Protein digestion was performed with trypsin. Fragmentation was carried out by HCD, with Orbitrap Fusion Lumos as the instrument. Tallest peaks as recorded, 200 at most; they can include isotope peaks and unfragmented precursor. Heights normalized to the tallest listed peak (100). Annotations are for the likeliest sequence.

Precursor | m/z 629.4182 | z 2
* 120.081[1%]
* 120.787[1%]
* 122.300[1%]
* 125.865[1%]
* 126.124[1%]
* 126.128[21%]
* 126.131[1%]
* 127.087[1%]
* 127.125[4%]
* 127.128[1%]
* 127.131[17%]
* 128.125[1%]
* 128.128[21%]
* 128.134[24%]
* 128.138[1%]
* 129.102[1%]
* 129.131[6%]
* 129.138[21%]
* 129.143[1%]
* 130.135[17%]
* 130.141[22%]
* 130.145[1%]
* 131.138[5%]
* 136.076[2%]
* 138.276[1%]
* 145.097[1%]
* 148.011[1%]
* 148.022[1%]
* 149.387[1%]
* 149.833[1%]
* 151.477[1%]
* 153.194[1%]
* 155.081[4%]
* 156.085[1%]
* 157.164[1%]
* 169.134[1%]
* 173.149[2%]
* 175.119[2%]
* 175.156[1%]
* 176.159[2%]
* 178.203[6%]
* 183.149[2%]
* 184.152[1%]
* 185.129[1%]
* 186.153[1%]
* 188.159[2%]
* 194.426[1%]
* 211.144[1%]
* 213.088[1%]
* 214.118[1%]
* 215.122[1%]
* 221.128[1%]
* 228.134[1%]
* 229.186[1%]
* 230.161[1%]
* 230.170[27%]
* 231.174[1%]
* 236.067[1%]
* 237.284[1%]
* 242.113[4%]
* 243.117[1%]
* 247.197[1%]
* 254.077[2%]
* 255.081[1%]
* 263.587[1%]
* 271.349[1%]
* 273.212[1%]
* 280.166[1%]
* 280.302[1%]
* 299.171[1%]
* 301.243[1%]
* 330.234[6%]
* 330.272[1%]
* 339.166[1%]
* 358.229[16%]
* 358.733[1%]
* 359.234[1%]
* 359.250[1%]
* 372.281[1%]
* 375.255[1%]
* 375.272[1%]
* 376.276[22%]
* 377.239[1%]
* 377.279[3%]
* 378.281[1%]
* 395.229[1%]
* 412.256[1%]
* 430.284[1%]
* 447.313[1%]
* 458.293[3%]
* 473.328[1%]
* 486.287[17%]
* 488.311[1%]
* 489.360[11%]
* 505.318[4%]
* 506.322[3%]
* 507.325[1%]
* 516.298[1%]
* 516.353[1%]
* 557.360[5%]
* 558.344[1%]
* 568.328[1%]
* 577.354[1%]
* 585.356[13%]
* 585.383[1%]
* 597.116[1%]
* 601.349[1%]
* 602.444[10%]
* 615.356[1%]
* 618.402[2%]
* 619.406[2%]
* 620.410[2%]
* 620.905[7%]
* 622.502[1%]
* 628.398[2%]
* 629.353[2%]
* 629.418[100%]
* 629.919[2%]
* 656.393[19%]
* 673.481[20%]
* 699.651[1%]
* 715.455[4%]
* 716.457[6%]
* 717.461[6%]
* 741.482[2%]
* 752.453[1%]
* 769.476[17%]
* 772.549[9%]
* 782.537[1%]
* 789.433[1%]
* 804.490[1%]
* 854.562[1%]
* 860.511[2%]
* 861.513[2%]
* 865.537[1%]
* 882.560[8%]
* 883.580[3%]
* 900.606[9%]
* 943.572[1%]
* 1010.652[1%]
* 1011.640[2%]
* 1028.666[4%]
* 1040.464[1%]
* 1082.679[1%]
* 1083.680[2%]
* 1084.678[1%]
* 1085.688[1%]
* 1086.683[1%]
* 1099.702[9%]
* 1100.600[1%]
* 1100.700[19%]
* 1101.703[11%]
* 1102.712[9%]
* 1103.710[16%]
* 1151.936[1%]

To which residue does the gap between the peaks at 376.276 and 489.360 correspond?
They sit 113.084 apart, and that matches leucine or isoleucine (L/I) (residue mass 113.084).

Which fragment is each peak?
376.276 y1 +K(tmt)
489.360 y2 +L
602.444 y3 +L
673.481 y4 +A
772.549 y5 +V
900.606 y6 +Q
358.229 b1 +(tmt)-Q
486.287 b2 +Q
585.356 b3 +V
656.393 b4 +A
769.476 b5 +L
882.560 b6 +L
359.250 y1-NH3
883.580 y6-NH3
568.328 b3-NH3
752.453 b5-NH3
865.537 b6-NH3
330.234 a1
458.293 a2
557.360 a3
628.398 a4
741.482 a5
854.562 a6
620.410 precursor-H2O^2
620.905 precursor-NH3^2
629.418 precursor^2
185.129 internal AL
228.134 internal QV
299.171 internal QVA
412.256 internal QVAL
230.170 cleaved tag
126.124 tag reporter
126.128 tag reporter
126.131 tag reporter
127.125 tag reporter
127.128 tag reporter
127.131 tag reporter
128.125 tag reporter
128.128 tag reporter
128.134 tag reporter
128.138 tag reporter
129.131 tag reporter
129.138 tag reporter
129.143 tag reporter
130.135 tag reporter
130.141 tag reporter
130.145 tag reporter
131.138 tag reporter
231.174 cleaved tag 13C
359.234 b1 13C
377.279 y1 13C
378.281 y1 13C2
629.919 precursor^2 13C

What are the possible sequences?
(tmt)-QQVALLK(tmt), 0.99

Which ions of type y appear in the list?
y1, y2, y3, y4, y5 and y6.